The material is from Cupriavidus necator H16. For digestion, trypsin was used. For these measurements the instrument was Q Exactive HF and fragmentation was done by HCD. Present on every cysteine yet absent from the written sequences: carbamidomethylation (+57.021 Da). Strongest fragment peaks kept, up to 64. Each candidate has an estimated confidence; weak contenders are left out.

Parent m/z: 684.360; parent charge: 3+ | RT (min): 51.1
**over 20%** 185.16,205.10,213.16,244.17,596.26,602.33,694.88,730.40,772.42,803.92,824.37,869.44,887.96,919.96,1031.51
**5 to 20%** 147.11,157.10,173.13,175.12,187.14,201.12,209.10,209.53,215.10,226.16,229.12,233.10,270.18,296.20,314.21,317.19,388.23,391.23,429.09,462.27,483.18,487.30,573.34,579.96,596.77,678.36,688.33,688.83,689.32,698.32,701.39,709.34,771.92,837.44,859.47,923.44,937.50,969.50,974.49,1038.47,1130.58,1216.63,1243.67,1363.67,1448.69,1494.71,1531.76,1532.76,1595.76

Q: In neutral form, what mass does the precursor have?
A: In daltons, 2050.058, from (m/z − 1.00728) × 3.

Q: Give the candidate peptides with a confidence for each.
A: IVTMM[Oxidation]AGADSIRDVIAFPK
Confidence: 98%

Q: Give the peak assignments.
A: y1 147.11 | y2 244.17 | y3 391.23 | y4 462.27 | y10^2+ 573.34 | y13^2+ 694.88 | y14^2+ 730.40 | y15^2+ 803.92 | y16^2+ 869.44 | y16^3+ 579.96 | y17^2+ 919.96 | y18^2+ 969.50 | b2 213.16 | b3 314.21 | y2-18 226.16 | y7-17 772.42 | y11-17 1243.67 | y15-64^2+ 771.92 | y16-64^2+ 837.44 | y17-64^2+ 887.96 | b3-18 296.20 | a2 185.16 | precursor-18^3+ 678.36 | internal VT-28 173.13 | internal VT 201.12 | internal TM-28 205.10 | internal DV 215.10 | internal TM 233.10